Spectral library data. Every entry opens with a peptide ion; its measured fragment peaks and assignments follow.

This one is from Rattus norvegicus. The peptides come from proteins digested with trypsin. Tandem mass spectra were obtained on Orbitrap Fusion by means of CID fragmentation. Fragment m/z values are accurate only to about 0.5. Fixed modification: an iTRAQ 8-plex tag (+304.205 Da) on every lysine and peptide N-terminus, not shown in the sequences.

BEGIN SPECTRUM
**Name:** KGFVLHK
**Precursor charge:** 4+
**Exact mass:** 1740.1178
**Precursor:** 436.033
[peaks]
(577.38 100) <b5++>
(278.20 79)
(520.86 64) <b4++>
(451.33 61) <y1>
(577.87 55)
(294.72 41) <y2++>
(496.01 37)
(384.78 36)
(521.33 36)
(163.14 29)
(471.30 27) <b3++>
(534.48 27)
(231.19 25)
(528.19 24)
(588.40 24) <y2>
(165.10 21)
(479.66 20)
(533.68 19)
(427.76 19)
(305.25 18)
(393.71 18)
(578.36 17)
(427.30 17)
(369.28 17) <b1++>
(527.70 17)
(528.80 16)
(426.80 15)
(480.05 15)
(295.22 14)
(508.39 13)
(402.27 13)
(426.27 13)
(166.07 13)
(478.26 13)
(567.37 12)
(384.27 12)
(421.64 12)
(517.87 12)
(351.23 12)
(524.85 12)
END SPECTRUM
P(correct): 0.99